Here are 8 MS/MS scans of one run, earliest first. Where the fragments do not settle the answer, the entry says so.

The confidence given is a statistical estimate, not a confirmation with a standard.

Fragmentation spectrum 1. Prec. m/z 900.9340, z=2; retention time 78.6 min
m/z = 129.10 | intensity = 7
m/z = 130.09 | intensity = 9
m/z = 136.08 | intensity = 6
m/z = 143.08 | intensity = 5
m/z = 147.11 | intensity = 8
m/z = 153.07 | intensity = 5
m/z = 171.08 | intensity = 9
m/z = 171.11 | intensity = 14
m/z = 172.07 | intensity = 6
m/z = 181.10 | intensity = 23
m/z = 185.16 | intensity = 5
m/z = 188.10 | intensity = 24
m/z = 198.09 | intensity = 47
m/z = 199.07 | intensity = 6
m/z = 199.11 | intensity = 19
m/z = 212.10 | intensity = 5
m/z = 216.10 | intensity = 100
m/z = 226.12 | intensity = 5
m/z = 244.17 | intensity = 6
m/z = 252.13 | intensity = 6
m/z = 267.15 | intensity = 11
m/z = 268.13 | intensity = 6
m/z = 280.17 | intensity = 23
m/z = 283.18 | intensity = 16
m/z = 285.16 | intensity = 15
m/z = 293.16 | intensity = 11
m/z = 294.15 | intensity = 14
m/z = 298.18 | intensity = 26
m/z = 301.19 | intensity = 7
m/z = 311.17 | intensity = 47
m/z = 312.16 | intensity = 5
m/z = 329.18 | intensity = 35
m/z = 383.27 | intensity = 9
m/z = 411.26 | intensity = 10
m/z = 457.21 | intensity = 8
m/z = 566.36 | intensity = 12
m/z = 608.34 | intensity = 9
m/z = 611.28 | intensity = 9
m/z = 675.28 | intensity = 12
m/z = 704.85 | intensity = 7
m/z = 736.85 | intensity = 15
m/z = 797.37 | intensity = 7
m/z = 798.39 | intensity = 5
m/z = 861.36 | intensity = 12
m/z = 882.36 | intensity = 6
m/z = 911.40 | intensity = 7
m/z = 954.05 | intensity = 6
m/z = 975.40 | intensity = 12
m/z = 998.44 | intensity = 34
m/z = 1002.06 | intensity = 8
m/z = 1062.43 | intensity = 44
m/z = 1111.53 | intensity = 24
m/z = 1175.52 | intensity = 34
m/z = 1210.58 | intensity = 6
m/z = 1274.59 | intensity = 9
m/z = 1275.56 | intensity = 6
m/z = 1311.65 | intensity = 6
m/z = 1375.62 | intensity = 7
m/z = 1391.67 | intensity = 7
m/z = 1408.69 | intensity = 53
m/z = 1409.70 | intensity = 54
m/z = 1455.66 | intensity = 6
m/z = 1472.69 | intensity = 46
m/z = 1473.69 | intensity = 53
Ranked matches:
#1 NTLPTVISNWW(diox)YM(ox)K (90%)
Annotated peaks:
- 216.10: b2+
- 1409.70: y11-CH4SO+ isotope
- 1408.69: y11-CH4SO+
- 1473.69: y11+ isotope
- 198.09: b2-H2O+
- 311.17: b3-H2O+
- 1472.69: y11+
- 1062.43: y7+
- 329.18: b3+
- 1175.52: y8+
- 998.44: y7-CH4SO+
- 298.18: internal PTV
- 188.10: a2+
- 280.17: internal PTV-H2O
- 181.10: internal PT-H2O
- 199.11: internal PT
- 736.85: y11++
- 294.15: y2+
- 171.11: internal PT-CO
- 675.28: y4+
- 975.40: y6+
- 861.36: y5+
- 411.26: internal LPTV
- 1274.59: y9+
- 611.28: y4-CH4SO+
- 608.34: b6-H2O+
- 130.09: y1-NH3+
- 457.21: y3+
- 147.11: y1+
- 129.10: y1-H2O+
- 704.85: y11-CH4SO++
- 301.19: a3+
- 1375.62: y10+
- 797.37: y5-CH4SO+
- 911.40: y6-CH4SO+
- 1210.58: y9-CH4SO+
- 136.08: immonium Y
- 199.07: b2-NH3+
- 1455.66: y11-NH3+
- 312.16: b3-NH3+

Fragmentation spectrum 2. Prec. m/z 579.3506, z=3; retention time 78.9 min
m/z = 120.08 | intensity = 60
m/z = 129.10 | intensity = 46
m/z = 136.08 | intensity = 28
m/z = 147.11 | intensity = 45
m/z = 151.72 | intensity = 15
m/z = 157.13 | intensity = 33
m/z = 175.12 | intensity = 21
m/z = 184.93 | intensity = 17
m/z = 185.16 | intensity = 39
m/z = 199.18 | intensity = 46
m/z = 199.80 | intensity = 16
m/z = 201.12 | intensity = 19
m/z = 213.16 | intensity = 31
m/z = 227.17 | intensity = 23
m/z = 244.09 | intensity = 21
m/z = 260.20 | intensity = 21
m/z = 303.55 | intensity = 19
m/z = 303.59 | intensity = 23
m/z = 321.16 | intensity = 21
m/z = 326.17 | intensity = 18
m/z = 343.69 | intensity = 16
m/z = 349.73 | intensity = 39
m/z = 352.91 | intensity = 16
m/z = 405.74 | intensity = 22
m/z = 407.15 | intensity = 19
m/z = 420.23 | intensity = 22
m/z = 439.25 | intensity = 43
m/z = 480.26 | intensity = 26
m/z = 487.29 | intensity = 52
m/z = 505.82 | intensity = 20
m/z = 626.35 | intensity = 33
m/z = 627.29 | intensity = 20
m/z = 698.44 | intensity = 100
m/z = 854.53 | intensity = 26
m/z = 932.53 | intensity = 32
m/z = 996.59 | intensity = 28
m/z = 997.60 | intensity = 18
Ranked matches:
#1 IVVDQAIAAGVPVEIIK picked at isotope +1 (90%)
Annotated peaks:
- 698.44: y6+
- 129.10: y1-H2O+
- 147.11: y1+
- 439.25: internal PVEI
- 349.73: y6++
- 185.16: a2+
- 626.35: b6+
- 213.16: b2+
- 854.53: y8+
- 260.20: y2+
- 326.17: internal PVE

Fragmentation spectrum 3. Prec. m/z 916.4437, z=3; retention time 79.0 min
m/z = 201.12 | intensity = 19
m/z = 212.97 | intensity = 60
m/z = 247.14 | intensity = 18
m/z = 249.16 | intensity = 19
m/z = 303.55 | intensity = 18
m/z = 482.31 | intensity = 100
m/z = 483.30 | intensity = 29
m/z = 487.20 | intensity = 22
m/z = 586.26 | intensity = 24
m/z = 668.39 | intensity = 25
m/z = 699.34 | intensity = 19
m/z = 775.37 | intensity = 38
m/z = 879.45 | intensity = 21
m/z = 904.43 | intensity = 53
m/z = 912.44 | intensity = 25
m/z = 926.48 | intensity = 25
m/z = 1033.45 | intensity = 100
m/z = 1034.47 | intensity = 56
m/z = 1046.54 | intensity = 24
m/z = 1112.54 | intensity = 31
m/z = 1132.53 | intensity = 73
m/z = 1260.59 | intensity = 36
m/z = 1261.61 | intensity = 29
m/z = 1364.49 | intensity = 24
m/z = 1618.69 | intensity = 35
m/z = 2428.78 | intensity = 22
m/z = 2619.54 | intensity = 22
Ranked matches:
#1 VFLTDTEPNESLSAQGEEEWPPLR picked at isotope +3 (90%)
Annotated peaks:
- 482.31: y4+
- 1112.54: y9+
- 912.44: y16-H2O++
- 668.39: y5+
- 247.14: b2+

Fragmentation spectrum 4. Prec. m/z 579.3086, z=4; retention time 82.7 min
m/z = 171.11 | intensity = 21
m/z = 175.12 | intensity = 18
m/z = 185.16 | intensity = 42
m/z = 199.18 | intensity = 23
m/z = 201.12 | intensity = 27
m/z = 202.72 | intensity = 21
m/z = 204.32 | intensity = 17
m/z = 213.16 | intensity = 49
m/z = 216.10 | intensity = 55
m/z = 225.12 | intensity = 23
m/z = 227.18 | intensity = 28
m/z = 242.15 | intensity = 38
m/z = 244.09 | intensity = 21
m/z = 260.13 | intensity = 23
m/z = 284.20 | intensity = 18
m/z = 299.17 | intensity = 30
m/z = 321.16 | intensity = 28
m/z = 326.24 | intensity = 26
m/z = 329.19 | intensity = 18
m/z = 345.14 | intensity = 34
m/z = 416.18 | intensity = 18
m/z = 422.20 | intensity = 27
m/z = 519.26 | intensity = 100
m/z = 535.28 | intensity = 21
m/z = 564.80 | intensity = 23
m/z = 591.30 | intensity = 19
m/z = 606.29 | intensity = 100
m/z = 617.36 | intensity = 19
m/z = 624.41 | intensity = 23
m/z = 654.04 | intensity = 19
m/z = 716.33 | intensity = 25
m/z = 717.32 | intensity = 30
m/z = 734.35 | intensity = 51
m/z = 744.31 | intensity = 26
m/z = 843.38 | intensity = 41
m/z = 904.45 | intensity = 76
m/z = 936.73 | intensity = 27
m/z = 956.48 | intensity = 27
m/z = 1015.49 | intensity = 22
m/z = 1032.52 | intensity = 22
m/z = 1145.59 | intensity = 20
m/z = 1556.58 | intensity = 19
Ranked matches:
#1 TNELGDGGVLLVLQGLQSPTC(pam)K picked at isotope +1 (99%)
Annotated peaks:
- 519.26: y4+
- 606.29: y5+
- 904.45: y8+
- 216.10: b2+
- 734.35: y6+
- 213.16: internal VL
- 185.16: internal VL-CO
- 843.38: b9+
- 242.15: internal LQ
- 345.14: b3+
- 717.32: y6-NH3+
- 299.17: internal LQG
- 227.18: internal LL
- 321.16: y2+
- 956.48: b10+
- 422.20: y3+
- 744.31: b8+
- 326.24: internal VLL
- 716.33: y6-H2O+
- 199.18: internal LL-CO
- 260.13: y4++
- 564.80: y10-NH3++
- 1015.49: y9-NH3+
- 1032.52: y9+
- 171.11: internal LG
- 244.09: internal NE
- 1145.59: y10+

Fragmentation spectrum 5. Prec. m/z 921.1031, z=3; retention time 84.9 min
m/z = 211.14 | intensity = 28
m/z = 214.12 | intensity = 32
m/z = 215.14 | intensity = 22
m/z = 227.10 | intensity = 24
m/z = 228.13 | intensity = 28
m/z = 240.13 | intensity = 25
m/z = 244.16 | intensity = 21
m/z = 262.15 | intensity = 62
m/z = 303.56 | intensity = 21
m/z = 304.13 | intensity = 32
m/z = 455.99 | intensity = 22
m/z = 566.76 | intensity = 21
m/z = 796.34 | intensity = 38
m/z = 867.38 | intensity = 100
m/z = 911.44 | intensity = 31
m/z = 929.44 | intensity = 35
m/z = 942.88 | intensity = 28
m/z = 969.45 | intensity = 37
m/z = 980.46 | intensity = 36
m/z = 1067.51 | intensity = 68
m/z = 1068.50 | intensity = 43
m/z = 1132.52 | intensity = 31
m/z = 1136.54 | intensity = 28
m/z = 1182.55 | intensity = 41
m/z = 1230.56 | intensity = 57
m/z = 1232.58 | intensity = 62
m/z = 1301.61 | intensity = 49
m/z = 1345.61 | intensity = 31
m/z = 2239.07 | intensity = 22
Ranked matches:
#1 SAWRHYQTIQEAGDWC(pam)VPSTEPK picked at isotope +1 (25%)
Annotated peaks:
- 1232.58: y10+
- 1301.61: y21++
- 980.46: y17++
- 929.44: b7+
- 911.44: b7-H2O+
- 244.16: y2+

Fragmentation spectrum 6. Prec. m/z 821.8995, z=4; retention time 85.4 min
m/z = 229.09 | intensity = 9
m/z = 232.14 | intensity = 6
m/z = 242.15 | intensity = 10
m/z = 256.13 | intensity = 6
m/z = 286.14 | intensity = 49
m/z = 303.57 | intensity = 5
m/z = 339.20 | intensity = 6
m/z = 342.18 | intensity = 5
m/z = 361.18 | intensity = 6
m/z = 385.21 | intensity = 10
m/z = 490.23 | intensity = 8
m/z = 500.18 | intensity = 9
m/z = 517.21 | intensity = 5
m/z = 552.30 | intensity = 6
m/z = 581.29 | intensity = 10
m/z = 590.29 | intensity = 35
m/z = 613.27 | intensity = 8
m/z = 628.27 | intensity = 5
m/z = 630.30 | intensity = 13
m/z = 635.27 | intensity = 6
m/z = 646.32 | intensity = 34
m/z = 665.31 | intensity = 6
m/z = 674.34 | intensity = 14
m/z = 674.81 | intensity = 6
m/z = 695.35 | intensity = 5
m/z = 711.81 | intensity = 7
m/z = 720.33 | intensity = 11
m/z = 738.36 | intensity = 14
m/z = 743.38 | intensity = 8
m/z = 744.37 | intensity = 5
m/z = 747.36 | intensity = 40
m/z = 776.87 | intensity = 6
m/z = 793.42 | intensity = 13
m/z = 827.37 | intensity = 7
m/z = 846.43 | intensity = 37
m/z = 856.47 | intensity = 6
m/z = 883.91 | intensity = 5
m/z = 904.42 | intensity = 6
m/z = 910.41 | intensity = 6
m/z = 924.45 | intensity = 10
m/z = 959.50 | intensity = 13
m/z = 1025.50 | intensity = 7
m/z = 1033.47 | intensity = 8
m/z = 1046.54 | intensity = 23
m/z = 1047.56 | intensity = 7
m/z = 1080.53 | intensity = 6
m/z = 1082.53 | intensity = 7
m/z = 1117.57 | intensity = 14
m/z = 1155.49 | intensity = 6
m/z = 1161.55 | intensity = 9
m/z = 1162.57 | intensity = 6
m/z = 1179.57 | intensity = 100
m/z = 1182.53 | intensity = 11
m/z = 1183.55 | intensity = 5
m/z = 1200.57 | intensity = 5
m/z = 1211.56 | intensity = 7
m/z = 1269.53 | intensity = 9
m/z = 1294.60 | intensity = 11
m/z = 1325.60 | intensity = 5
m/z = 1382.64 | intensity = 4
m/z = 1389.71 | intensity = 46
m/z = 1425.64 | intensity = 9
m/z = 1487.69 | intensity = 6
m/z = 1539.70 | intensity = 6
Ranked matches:
#1 DVAVSFYHFDLMNNLQPLPGTWGEYLEK picked at isotope +1 (98%)
Annotated peaks:
- 1179.57: y10+
- 286.14: b3+
- 1389.71: y12+
- 590.29: y10++
- 738.36: y6+
- 1294.60: b11+
- 924.45: y7+
- 581.29: y10-H2O++
- 242.15: internal LQ
- 385.21: b4+
- 1161.55: y10-H2O+
- 229.09: internal NN
- 1425.64: b12+
- 1082.53: y9+
- 827.37: b14++
- 1025.50: y8+
- 339.20: internal LQP
- 552.30: y4+
- 256.13: internal PGT
- 1539.70: b13+
- 695.35: y12++
- 628.27: internal PGTWGE
- 883.91: b15++
- 342.18: internal NNL

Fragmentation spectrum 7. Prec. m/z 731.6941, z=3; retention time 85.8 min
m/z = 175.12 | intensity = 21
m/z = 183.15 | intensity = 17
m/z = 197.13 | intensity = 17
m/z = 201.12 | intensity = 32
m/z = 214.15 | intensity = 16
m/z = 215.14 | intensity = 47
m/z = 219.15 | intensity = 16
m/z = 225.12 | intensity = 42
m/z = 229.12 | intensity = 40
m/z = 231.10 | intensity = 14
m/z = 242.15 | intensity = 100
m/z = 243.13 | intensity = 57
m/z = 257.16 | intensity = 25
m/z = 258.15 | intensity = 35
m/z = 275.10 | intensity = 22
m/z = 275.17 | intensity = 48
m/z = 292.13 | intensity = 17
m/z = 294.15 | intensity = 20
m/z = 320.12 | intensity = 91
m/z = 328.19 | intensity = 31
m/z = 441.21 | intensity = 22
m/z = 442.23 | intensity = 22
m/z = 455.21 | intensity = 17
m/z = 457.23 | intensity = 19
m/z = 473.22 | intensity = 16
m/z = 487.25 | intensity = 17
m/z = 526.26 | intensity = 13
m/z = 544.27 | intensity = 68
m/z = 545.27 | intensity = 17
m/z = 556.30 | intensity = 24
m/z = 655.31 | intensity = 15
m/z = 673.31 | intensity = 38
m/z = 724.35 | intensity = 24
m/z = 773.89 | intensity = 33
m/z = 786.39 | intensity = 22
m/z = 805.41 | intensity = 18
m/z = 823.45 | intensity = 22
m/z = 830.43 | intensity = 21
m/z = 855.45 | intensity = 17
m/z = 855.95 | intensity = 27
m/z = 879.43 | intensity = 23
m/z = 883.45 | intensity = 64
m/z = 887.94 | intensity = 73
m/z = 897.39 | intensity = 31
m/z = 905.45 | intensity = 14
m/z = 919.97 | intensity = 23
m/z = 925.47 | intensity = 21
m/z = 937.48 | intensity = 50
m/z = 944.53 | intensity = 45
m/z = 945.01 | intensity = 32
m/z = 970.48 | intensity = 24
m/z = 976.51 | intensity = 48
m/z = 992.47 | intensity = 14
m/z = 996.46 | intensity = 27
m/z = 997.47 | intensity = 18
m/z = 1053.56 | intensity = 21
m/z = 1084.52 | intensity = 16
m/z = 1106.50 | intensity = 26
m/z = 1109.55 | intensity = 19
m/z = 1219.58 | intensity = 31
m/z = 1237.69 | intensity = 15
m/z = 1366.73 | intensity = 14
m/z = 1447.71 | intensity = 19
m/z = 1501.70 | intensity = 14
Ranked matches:
#1 DGFVDIVEVLNSPLEGPDQK and a sodium ion in place of a proton (+21.982 Da), position not fixed by the fragments (90%)
Annotated peaks:
- 320.12: b3+
- 887.94: y16++
- 544.27: y5+
- 883.45: y8+
- 243.13: internal LE
- 937.48: y17++
- 275.17: y2+
- 215.14: internal LE-CO
- 225.12: internal LE-H2O
- 229.12: internal DI
- 673.31: y6+
- 258.15: y2-NH3+
- 773.89: y14++
- 201.12: internal DI-CO
- 897.39: b8+
- 328.19: internal VDI
- 996.46: b9+
- 257.16: y2-H2O+
- 724.35: y13++
- 970.48: y9+
- 879.43: y16-NH3++
- 786.39: y7+
- 442.23: y8++
- 830.43: y15++
- 1109.55: b10+
- 1447.71: y13+
- 292.13: a3+
- 487.25: y4+
- 1084.52: y10+
- 655.31: y6-H2O+
- 526.26: y5-H2O+

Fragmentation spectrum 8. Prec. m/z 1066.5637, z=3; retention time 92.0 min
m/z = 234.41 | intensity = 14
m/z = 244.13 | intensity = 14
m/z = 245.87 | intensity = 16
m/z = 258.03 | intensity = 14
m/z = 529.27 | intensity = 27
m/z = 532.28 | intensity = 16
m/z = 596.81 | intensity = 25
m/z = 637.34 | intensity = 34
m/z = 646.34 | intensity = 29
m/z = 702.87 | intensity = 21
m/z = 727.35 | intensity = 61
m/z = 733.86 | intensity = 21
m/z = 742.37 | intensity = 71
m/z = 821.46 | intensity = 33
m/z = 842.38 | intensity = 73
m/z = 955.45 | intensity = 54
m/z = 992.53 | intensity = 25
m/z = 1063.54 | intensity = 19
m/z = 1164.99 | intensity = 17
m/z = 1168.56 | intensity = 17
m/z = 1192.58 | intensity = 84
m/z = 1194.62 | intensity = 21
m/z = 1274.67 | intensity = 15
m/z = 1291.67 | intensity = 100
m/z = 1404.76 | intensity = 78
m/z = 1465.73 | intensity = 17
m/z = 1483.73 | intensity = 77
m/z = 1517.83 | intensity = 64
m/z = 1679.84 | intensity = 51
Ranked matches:
#1 DRPSPSSNQPWGLAALLLPSVANNM(ox)SLSKK picked at isotope +3 (45%)
#2 DRPSPSSN(deam)QPWGLAALLLPSVANNM(ox)SLSKK picked at isotope +2 (10%)
#3 DRPSPSSNQPWGLAALLLP(ox)SVANNMSLSKK picked at isotope +3 (5%)
Annotated peaks, taking the likeliest candidate:
- 1291.67: y12+
- 1404.76: y13+
- 1517.83: y14+
- 727.35: b7+
- 637.34: y12-H2O++
- 646.34: y12++
- 992.53: b19-NH3++
- 702.87: y13++
- 1194.62: y11+
- 1274.67: y12-NH3+

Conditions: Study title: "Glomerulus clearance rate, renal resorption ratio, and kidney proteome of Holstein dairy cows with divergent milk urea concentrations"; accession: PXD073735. Sample organism: Bos taurus. Conditions of this sample: strain: German Holstein; material: kidney cortex and medulla; medium: total mixed ration, 15% crude protein. Protein digestion was performed with trypsin. Acquisition was done on Q Exactive HF.